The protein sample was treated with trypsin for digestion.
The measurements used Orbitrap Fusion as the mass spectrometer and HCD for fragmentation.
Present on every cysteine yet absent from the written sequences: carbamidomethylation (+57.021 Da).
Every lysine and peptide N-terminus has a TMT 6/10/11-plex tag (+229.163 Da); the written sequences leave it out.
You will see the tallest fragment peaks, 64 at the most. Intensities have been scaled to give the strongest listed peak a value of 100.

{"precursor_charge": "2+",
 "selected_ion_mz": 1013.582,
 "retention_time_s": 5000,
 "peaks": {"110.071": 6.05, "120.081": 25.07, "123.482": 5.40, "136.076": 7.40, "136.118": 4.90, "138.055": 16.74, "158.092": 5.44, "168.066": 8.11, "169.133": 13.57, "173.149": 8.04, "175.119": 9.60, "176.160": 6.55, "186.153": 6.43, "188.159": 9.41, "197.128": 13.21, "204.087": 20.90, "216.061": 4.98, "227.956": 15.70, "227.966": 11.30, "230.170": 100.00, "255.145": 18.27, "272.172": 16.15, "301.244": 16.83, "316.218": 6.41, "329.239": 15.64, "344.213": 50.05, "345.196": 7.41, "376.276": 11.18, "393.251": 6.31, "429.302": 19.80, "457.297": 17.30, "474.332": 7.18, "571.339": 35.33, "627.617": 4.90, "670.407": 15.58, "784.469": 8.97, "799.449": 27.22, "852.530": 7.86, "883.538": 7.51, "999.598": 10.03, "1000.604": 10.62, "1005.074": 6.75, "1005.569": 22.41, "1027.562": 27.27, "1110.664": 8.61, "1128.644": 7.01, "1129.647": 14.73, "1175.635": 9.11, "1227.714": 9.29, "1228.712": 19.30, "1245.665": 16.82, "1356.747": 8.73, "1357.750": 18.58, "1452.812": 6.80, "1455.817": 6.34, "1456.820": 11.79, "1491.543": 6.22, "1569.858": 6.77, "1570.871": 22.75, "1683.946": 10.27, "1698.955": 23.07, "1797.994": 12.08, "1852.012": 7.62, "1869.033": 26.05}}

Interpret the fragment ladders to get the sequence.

Precursor m/z 1013.582 at 2+ works out to 2025.149 Da neutral mass.

y-ion series, C-terminus onward, starting at 19.018 (water plus a proton):
y1 175.119: +156.101 = R
y2 272.172: +97.053 = P
y? 852.530: +580.358 = an unassigned stretch
y? 999.598: +147.068 = F
y? 1128.644: +129.046 = E
y? 1227.714: +99.070 = V
y? 1356.747: +129.033 = E
y? 1455.817: +99.070 = V
y? 1569.858: +114.041 = N
What is left from the last y ion to MH+: 456.30 = possibly A + R, or L/I + N, or Q + V, after taking off the terminal +229.16 (order not shown)

The b series goes from the N-terminus, and its starting value is a proton (1.007):
b1 344.213: +343.206 = N with the terminal +229.16
b2 457.297: +113.084 = L/I
b3 571.339: +114.042 = N
b4 670.407: +99.068 = V
b5 799.449: +129.042 = E
b7 1027.562: +228.113 = possibly D + L/I, or E + V, or M + P (order not shown)
b9 1245.665: +218.103 = possibly A + F (order not shown)

Across the two ladders, b 1245.665 to the complement of y 852.530: 71.03 = A
Across the two ladders, b 1245.665 to the complement of y 272.172: 509.33 = an unassigned stretch

So far the sequence reads NLNVEVEFA[509.33]PR, with masses in place of the unread parts. Mass does not tell L from I, so L stands for either.

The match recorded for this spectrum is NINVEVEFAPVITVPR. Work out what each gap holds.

PVITV accounts for the 509.33 gap (calc. 509.321).
Peptide mass: 2025.146 Da (calculated).

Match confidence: confident, 99%
Identified fragments:
imm. F 120.081
y(1)-NH3 158.092
y(1) 175.119
whole tag 230.170
y(2)-NH3 255.145
y(2) 272.172
a(1) 316.218
b(1) 344.213
a(2) 429.302
b(2) 457.297
b(3) 571.339
b(4) 670.407
b(5) 799.449
y(8) 852.530
y(9) 999.598
y(9) M+1 1000.604
precursor-NH3^2 1005.074
b(7) 1027.562
y(10) 1128.644
y(11) 1227.714
b(9) 1245.665
y(12) 1356.747
y(13) 1455.817
y(14) 1569.858